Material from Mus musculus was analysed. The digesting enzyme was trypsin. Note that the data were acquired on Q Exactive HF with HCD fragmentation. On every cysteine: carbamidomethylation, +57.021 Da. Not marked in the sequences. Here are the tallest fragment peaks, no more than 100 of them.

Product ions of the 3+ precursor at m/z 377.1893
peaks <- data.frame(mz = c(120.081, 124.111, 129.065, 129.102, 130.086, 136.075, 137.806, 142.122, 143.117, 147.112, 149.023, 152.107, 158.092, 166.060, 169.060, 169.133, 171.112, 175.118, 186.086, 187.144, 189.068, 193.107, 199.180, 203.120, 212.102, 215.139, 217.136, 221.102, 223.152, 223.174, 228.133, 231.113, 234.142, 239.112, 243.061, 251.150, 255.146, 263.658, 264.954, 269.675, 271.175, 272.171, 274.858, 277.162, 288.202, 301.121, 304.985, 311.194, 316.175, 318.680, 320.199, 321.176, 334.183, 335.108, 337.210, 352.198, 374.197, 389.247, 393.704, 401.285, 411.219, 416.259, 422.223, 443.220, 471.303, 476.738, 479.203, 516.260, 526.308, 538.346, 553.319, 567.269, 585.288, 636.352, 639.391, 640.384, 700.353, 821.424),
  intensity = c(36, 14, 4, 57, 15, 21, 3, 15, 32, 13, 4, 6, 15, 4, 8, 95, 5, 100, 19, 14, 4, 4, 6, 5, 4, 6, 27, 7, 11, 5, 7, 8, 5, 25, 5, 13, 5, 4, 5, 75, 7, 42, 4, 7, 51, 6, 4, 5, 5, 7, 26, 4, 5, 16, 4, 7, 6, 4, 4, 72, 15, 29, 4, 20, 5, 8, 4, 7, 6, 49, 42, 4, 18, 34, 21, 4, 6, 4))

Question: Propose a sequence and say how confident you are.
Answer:
* LMGQM(+15.99)HQLR [near certain]

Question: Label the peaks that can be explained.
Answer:
- y1-NH3, 158.09
- y1, 175.12
- a2, 217.14
- y2-NH3, 271.18
- y4²⁺, 277.16
- y2, 288.20
- y7-CH4SO²⁺, 411.22
- y3, 416.26
- y7²⁺, 443.22
- y4, 553.32
- y5-CH4SO, 636.35
- y5, 700.35